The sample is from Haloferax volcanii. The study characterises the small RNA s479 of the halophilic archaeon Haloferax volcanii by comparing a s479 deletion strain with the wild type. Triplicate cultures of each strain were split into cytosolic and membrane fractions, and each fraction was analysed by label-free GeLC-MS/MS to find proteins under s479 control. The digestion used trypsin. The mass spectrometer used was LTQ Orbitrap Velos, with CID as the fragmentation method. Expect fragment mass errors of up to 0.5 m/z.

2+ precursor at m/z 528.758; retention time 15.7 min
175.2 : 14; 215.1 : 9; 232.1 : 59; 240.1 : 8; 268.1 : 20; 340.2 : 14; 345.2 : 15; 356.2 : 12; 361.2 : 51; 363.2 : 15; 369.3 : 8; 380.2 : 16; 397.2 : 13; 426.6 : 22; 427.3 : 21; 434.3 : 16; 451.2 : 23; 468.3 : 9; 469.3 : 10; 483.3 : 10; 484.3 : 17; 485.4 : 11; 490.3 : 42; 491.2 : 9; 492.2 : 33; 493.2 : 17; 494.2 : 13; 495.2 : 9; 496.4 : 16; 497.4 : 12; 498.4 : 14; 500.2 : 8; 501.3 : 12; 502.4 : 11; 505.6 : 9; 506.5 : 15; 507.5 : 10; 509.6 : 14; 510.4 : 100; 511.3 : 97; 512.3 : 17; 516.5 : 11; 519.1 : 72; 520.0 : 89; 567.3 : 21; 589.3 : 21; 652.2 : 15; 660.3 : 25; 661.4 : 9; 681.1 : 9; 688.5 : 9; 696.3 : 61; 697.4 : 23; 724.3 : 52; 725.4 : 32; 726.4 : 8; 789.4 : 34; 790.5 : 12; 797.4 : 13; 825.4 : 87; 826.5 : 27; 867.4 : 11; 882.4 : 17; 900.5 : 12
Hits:
1. (pyro)-QREAVEEGR (confident)
PTMs: cyclisation to pyroglutamate on the N-terminus
Calculated mass: 1055.4996 Da
Intensity explained: 47%
Ions assigned:
175.2 : 14 (y1); 215.1 : 9 (y2-NH3); 232.1 : 59 (y2); 240.1 : 8 (a2); 268.1 : 20 (b2); 340.2 : 14 (?); 345.2 : 15 (?); 356.2 : 12 (?); 361.2 : 51 (y3); 363.2 : 15 (?); 369.3 : 8 (a3); 380.2 : 16 (b3-NH3); 397.2 : 13 (b3); 426.6 : 22 (?); 427.3 : 21 (?); 434.3 : 16 (?); 451.2 : 23 (b4-NH3); 468.3 : 9 (b4); 469.3 : 10 (?); 483.3 : 10 (?); 484.3 : 17 (?); 485.4 : 11 (?); 490.3 : 42 (y4); 491.2 : 9 (y4+i); 492.2 : 33 (?); 493.2 : 17 (?); 494.2 : 13 (?); 495.2 : 9 (?); 496.4 : 16 (?); 497.4 : 12 (?); 498.4 : 14 (?); 500.2 : 8 (?); 501.3 : 12 (?); 502.4 : 11 (?); 505.6 : 9 (?); 506.5 : 15 (?); 507.5 : 10 (?); 509.6 : 14 (?); 510.4 : 100 (?); 511.3 : 97 (?); 512.3 : 17 (?); 516.5 : 11 (?); 519.1 : 72 (?); 520.0 : 89 (precursor-H2O(2+)); 567.3 : 21 (b5); 589.3 : 21 (y5); 652.2 : 15 (?); 660.3 : 25 (y6); 661.4 : 9 (y6+i); 681.1 : 9 (?); 688.5 : 9 (?); 696.3 : 61 (b6); 697.4 : 23 (b6+i); 724.3 : 52 (?); 725.4 : 32 (?); 726.4 : 8 (?); 789.4 : 34 (y7); 790.5 : 12 (y7+i); 797.4 : 13 (?); 825.4 : 87 (b7); 826.5 : 27 (b7+i); 867.4 : 11 (?); 882.4 : 17 (b8); 900.5 : 12 (?)